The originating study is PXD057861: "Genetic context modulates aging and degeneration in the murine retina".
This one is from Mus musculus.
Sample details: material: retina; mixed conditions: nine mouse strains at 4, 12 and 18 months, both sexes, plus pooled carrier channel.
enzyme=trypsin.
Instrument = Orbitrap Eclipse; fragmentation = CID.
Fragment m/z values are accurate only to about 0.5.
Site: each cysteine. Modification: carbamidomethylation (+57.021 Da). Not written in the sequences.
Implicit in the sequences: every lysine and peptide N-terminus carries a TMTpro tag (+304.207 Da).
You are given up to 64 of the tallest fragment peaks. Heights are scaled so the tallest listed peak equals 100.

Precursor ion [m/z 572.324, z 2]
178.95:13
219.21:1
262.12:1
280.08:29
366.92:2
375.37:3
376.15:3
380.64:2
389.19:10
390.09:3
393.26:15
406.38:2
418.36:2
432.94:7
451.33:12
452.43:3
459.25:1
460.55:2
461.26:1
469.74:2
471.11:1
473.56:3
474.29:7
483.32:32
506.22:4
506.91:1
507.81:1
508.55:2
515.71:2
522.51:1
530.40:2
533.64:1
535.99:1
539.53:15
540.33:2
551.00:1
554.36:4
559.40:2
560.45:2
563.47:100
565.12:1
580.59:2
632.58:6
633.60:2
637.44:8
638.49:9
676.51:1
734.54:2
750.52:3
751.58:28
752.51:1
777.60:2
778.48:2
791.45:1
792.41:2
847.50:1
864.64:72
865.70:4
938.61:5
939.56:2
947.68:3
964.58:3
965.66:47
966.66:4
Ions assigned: y1 +C (178.95), y2 +T (280.08), y3 +L (393.26), y4 +I (506.22), b3 +LGY (638.49), b4 +I (751.58), b5 +L (864.64), b6 +T (965.66), y3-H2O (375.37), b6-H2O (947.68), p-H2O^2+ (563.47), b4 M+1 (752.51), b5 M+1 (865.70), b6 M+1 (966.66)
Peptide matches:
1. LGYILTC (near certain)
Mods: only the fixed ones; Measured neutral mass: 1142.633 Da; Peptide ends: one end was not made by the enzyme